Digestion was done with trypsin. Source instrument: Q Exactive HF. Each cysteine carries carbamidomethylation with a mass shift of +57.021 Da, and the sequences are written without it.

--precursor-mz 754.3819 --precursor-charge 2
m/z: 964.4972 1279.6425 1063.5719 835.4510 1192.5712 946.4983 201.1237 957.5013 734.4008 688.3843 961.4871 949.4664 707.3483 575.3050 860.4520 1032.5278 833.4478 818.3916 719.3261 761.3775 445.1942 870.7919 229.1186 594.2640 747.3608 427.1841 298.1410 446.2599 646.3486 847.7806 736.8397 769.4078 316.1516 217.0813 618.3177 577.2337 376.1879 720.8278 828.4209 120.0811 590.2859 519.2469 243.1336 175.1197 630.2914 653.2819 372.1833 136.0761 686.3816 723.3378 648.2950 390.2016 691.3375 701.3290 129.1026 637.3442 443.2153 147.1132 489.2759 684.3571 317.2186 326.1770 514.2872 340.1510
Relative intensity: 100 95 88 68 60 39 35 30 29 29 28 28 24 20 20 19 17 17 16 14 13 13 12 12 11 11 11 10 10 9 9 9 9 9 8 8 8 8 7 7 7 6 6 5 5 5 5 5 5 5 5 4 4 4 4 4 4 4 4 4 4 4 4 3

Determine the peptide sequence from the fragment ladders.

The precursor has m/z 754.3819 and charge 2+, which gives a neutral mass of 1506.749 Da.

y-ion series, C-terminus onward, starting at 19.018 (water plus a proton):
y1 147.1132: +128.0954 = K
y3 317.2186: +170.1054 = maybe A + V, or G + L/I; order not shown
y4 446.2599: +129.0413 = E
y5 575.3050: +129.0451 = E
y6 688.3843: +113.0793 = L/I
y7 835.4510: +147.0667 = F
y8 964.4972: +129.0462 = E
y9 1063.5719: +99.0747 = V
y11 1279.6425: +216.0706 = maybe D + T, or E + S; order not shown
The last y ion falls 228.11 short of MH+, which corresponds to maybe D + L/I, or E + V; order not shown

b series, N-terminal residue first, counted from a proton (1.007):
b2 229.1186: +228.1113 = maybe D + L/I, or E + V, or M + P; order not shown
b3 316.1516: +87.0330 = S
b4 445.1942: +129.0426 = E

Reading, N- to C-terminus: (228.1113 Da)SEVEFLEE(170.1054 Da)K (unresolved stretches are given as masses). Any L could be I.

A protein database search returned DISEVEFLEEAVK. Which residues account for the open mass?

228.1113: DI, 228.111 by calculation
170.1054: AV, 170.106 by calculation
Calculated mass 1506.745 Da; observed 1506.749 Da.

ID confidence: 0.99
Peak annotations:
m/z 120.0811: imm(F)
m/z 129.1026: y1-H2O+
m/z 147.1132: y1+
m/z 201.1237: a2+
m/z 217.0813: internal SE
m/z 229.1186: b2+
m/z 243.1336: internal LE
m/z 298.1410: b3-H2O+
m/z 316.1516: b3+
m/z 317.2186: y3+
m/z 376.1879: internal VEF
m/z 390.2016: internal EFL
m/z 427.1841: b4-H2O+
m/z 443.2153: internal LEEA
m/z 445.1942: b4+
m/z 446.2599: y4+
m/z 519.2469: internal EFLE
m/z 575.3050: y5+
m/z 688.3843: y6+
m/z 835.4510: y7+
m/z 946.4983: y8-H2O+
m/z 964.4972: y8+
m/z 1063.5719: y9+
m/z 1279.6425: y11+